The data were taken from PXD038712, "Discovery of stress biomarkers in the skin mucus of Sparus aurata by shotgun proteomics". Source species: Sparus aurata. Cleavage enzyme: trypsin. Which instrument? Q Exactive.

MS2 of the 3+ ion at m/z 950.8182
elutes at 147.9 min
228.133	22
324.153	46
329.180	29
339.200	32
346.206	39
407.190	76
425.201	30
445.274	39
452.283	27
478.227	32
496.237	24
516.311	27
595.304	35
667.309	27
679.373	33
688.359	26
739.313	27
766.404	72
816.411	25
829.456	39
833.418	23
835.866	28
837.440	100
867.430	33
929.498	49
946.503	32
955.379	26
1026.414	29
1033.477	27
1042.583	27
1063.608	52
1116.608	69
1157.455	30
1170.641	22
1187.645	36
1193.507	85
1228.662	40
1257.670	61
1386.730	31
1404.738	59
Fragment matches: internal PPE at 324.15; y3-NH3 at 329.18; y3 at 346.21; internal PPET at 425.20; y4 at 445.27; internal PPETA at 496.24; y5 at 516.31; internal PPETAV at 595.30; y6 at 679.37; y7 at 766.40; y16²⁺ at 829.46; y8 at 837.44; b9 at 1033.48; y10 at 1063.61; b10 at 1193.51
Candidates, best first:
  EGILNDDIYC(cam)PPETAVLLASYAVQAK	0.90
Chemical formula: C127H200N30O42S
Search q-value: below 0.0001
From protein: Moesin a (MSN, A0A671WQX7)
Protein positions: 124-149
Organism: Sparus aurata